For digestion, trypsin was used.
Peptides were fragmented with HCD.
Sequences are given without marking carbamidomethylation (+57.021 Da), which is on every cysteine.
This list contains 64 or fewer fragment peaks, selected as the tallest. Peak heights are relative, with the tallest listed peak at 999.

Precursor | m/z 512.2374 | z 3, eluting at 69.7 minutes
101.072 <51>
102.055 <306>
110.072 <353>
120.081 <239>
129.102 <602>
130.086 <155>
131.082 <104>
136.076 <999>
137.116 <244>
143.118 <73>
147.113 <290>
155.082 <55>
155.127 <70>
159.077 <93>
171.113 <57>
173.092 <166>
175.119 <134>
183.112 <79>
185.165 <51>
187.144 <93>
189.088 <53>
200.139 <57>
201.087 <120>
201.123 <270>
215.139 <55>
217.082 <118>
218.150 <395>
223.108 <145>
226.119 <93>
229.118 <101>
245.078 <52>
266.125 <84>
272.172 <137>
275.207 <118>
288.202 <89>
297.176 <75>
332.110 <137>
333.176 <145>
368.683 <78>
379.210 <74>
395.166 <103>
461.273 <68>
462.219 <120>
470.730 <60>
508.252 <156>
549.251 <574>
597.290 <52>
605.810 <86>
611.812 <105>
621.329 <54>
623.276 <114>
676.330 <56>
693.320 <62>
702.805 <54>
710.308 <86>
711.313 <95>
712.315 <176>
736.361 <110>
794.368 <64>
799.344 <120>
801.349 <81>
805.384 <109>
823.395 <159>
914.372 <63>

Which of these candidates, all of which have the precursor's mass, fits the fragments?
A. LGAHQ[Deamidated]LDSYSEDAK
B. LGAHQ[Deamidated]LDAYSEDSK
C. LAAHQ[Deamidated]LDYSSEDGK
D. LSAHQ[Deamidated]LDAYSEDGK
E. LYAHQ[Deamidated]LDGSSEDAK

Which one? A, LGAHQ[Deamidated]LDSYSEDAK.

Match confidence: 99%
Identified fragments: 147.113 -> y1, 218.150 -> y2, 333.176 -> y3, 462.219 -> y4, 549.251 -> y5, 712.315 -> y6, 799.344 -> y7, 914.372 -> y8, 711.313 -> y13 2+, 171.113 -> b2, 379.210 -> b4, 508.252 -> b5, 621.329 -> b6, 736.361 -> b7, 368.683 -> b7 2+, 823.395 -> b8, 129.102 -> y1-H2O, 130.086 -> y1-NH3, 200.139 -> y2-H2O, 201.123 -> y2-NH3, 266.125 -> y5-H2O 2+, 702.805 -> y13-NH3 2+, 805.384 -> b8-H2O, 143.118 -> a2, 189.088 -> SE-CO internal, 217.082 -> SE internal, 229.118 -> LD internal, 245.078 -> ED internal, 332.110 -> SED internal, 395.166 -> GAHQ[Deamidated] internal, 102.055 -> imm(E), 110.072 -> imm(H), 136.076 -> imm(Y)